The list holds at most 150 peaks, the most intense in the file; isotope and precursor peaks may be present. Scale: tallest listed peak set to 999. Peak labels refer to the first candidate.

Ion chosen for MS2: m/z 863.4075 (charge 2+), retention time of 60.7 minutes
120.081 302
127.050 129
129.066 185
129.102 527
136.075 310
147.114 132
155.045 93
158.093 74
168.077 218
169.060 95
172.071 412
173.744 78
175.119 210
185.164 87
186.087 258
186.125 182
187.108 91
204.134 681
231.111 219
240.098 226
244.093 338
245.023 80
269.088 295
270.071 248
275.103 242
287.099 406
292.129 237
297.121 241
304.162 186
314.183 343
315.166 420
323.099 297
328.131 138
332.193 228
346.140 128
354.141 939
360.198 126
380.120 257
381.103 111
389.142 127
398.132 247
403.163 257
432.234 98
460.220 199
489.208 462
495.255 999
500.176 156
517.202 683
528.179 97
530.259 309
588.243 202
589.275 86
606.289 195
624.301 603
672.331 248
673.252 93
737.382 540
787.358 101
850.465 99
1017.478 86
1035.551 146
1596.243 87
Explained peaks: 120.081 [Imm-F], 129.102 [y1-H2O], 136.075 [Imm-Y], 147.114 [y1], 155.045 [b2-NH3], 158.093 [internal GQ-CO], 172.071 [b2], 186.087 [internal GQ], 186.125 [y2-H2O], 187.108 [y2-NH3], 204.134 [y2], 244.093 [internal DQ], 269.088 [b3-H2O], 270.071 [b3-NH3], 287.099 [b3], 292.129 [internal YQ], 314.183 [y3-H2O], 315.166 [y3-NH3], 332.193 [y3], 398.132 [b4-NH3], 495.255 [y4], 606.289 [y5-H2O], 624.301 [y5], 673.252 [b6-H2O], 737.382 [y6], 850.465 [y7], 1035.551 [y9]
Best hit: GNDQFEGQLIEYQGK
Confidence: 0.99
Next best: none in contention
Chemical formula: C75H112N20O27
Calculated monoisotopic mass: 1724.8006 Da
Precursor error: -0.1 ppm
Share of listed intensity explained: 53%
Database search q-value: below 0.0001
Taxon: Priestia megaterium
Precursor neutral mass: 1724.800 Da

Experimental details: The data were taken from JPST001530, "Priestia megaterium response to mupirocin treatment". The sample analysed here came from Priestia megaterium NBRC 15308 = ATCC 14581. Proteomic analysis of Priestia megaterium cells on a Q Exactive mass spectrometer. Experimental condition: strain: NBRC 15308 (ATCC 14581). The protease here was trypsin. MS/MS acquired on Q Exactive.